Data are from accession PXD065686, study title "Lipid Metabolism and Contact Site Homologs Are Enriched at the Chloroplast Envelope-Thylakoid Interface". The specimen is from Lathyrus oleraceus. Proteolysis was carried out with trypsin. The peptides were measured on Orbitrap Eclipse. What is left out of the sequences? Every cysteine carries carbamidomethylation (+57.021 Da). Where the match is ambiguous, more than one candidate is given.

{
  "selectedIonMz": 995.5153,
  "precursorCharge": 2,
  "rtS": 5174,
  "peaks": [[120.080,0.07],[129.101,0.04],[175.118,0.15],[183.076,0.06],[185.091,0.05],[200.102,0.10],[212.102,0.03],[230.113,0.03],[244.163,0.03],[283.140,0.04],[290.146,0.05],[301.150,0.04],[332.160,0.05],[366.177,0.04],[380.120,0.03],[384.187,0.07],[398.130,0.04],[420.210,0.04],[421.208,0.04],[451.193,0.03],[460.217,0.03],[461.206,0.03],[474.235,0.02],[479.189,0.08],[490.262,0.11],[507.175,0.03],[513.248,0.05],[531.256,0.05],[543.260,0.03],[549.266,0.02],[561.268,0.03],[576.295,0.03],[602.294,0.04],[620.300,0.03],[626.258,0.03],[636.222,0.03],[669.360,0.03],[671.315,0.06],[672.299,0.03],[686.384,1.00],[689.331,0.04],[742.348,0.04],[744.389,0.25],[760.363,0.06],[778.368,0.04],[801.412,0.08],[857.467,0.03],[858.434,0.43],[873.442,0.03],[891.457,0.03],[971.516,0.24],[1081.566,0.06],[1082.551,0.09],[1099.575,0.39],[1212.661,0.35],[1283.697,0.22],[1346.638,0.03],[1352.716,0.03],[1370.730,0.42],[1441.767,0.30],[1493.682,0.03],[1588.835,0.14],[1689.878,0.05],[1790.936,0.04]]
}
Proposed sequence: AQTTFASAIQIGDPVSIDR (firm)
Formula: C86H140N24O30; Mass error: -0.3 ppm; Intensity explained: 81%; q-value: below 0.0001; Order taken from the database: A1-Q2, P14-V15, S16-I17
Peaks accounted for: 120.080 [Imm-F]; 175.118 [y1+]; 183.076 [b2-NH3+]; 200.102 [b2+]; 212.102 [int. QT-H2O]; 230.113 [int. QT]; 283.140 [b3-H2O+]; 290.146 [y2+]; 301.150 [b3+]; 384.187 [b4-H2O+]; 421.208 [int. TTFA]; 490.262 [y4+]; 531.256 [b5-H2O+]; 549.266 [b5+]; 602.294 [b6-H2O+]; 620.300 [b6+]; 669.360 [y6-NH3+]; 686.384 [y6+]; 689.331 [b7-H2O+]; 760.363 [b8-H2O+]; 778.368 [b8+]; 801.412 [y7+]; 858.434 [y8+]; 873.442 [b9-H2O+]; 891.457 [b9+]; 971.516 [y9+]; 1081.566 [y10-H2O+]; 1082.551 [y10-NH3+]; 1099.575 [y10+]; 1212.661 [y11+]; 1283.697 [y12+]; 1352.716 [y13-H2O+]; 1370.730 [y13+]; 1441.767 [y14+]; 1588.835 [y15+]; 1689.878 [y16+]; 1790.936 [y17+]